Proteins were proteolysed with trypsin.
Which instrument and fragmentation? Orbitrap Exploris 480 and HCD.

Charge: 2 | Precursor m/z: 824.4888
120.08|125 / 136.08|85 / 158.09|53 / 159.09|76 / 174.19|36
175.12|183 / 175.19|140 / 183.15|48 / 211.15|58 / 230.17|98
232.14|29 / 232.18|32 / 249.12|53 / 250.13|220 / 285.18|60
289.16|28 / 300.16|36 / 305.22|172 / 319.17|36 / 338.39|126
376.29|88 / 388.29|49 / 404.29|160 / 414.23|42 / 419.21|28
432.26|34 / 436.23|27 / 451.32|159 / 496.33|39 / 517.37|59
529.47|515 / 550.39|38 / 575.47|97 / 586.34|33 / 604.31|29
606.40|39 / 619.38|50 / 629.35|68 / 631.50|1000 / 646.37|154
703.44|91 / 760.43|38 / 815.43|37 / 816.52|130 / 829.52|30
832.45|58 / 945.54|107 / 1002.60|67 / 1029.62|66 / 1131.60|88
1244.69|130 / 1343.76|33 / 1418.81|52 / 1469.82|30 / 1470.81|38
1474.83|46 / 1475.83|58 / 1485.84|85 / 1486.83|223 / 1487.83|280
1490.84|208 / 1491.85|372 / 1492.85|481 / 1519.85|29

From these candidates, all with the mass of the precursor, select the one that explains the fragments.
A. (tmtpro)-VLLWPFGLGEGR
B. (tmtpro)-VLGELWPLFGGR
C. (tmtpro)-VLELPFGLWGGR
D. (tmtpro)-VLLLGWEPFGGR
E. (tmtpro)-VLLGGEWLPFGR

B
How many b and y ions does each candidate match? 7 for A, 14 for B, 7 for C, 8 for D and 6 for E.

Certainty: confident
Ion assignments: y1 175.12 | y2 232.14 | y3 289.16 | y4 436.23 | y6 646.37 | y7 832.45 | y8 945.54 | y10 1131.60 | y11 1244.69 | b1 404.29 | b2 517.37 | b4 703.44 | b5 816.52 | b6 1002.60 | y1-NH3 158.09 | y4-NH3 419.21 | y6-NH3 629.35 | y7-NH3 815.43 | a1 376.29 | internal-LGE 300.16 | immonium F 120.08 | immonium W 159.09 | whole tag 305.22